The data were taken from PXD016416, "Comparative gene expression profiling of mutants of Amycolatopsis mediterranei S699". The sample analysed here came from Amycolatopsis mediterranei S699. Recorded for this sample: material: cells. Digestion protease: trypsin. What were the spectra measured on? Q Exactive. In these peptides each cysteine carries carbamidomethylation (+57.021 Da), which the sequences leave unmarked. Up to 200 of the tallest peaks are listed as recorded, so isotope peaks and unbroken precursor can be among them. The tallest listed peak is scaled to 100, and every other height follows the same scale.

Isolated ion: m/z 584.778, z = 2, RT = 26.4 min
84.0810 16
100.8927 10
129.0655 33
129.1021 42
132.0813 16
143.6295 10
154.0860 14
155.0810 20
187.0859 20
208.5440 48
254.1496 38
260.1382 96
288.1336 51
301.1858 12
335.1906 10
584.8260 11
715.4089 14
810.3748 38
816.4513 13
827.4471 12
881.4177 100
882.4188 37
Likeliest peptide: TWASSTEASTK
P(correct): 90%
Modified residues: none
Chemical formula: C49H77N13O20
Intensity explained: 59%
Bonds covered: 3 of 10
Precursor neutral mass: 1167.541 Da
Stretches of unproven order: T1-W2, S4-A8, S9-K11
Matched peaks: 335.1906 y3; 810.3748 y8; 881.4177 y9; 288.1336 b2; 129.1021 y1-H2O; 260.1382 a2; 84.0810 immonium K-NH3; 882.4188 y9 13C